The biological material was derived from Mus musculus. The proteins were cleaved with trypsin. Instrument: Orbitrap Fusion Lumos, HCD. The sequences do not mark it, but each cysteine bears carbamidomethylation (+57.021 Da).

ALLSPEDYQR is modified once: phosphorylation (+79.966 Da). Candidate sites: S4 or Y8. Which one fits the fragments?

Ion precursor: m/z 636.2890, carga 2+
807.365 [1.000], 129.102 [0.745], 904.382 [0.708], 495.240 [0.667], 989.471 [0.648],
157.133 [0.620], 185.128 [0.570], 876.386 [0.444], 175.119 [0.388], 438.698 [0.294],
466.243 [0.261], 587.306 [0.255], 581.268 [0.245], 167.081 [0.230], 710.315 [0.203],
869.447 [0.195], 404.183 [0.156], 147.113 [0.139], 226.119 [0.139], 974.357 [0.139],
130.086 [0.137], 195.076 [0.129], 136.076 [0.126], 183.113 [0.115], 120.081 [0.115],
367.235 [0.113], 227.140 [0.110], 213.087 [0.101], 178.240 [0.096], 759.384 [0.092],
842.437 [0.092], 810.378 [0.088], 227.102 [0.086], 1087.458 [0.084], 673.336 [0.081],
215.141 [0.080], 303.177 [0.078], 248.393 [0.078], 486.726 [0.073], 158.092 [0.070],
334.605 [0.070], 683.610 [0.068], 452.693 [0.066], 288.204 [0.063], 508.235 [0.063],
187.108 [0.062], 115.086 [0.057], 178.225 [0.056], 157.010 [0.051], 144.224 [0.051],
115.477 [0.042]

What is seen for y3 at 466.243, y4 at 581.268 and y6 at 807.365 fits S4 and does not fit Y8. The peptide is ALLS(ph)PEDYQR; the site is S4.

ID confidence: high
Peaks accounted for:
| m/z | ion |
|---|---|
| 175.119 | y1 |
| 303.177 | y2 |
| 466.243 | y3 |
| 581.268 | y4 |
| 710.315 | y5 |
| 807.365 | y6 |
| 404.183 | y6++ |
| 974.357 | y7 |
| 1087.458 | y8 |
| 185.128 | b2 |
| 158.092 | y1-NH3 |
| 876.386 | y7-H3PO4 |
| 438.698 | y7-H3PO4++ |
| 989.471 | y8-H3PO4 |
| 495.240 | y8-H3PO4++ |
| 367.235 | b4-H3PO4 |
| 157.133 | a2 |
| 587.306 | parent-H3PO4++ |
| 227.102 | internal PE |
| 136.076 | imm. Y |